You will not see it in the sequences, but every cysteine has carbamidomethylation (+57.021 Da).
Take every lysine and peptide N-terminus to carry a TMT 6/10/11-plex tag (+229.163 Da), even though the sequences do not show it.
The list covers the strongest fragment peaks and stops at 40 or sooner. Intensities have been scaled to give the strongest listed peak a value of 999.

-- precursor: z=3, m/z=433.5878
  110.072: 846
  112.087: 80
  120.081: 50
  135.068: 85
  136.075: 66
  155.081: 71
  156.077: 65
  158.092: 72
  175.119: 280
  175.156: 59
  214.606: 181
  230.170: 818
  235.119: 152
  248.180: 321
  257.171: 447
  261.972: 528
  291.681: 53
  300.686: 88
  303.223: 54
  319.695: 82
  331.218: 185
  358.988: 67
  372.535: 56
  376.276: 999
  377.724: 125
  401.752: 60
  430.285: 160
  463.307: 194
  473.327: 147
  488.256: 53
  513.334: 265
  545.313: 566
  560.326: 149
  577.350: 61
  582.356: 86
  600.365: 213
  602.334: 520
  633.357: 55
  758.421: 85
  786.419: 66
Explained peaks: 110.072 H immonium, 155.081 int. GP, 230.170 cleaved tag, 257.171 y2++, 291.681 y3-H2O++, 300.686 y3++, 303.223 a1, 331.218 b1, 376.276 y1, 377.724 y5++, 430.285 b2, 513.334 y2, 545.313 b3, 582.356 y3-H2O, 600.365 y3, 602.334 b4, 758.421 a6, 786.419 b6
Likeliest peptide: TVDGPSHK
Probability correct: 0.99
Lower-ranked matches: nothing close
Formula: C51[13C]8H97N13[15N]2O17; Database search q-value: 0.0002; Neutral mass: 1297.742 Da; Residues whose order the peaks leave open: none

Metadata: Proteolysis: trypsin.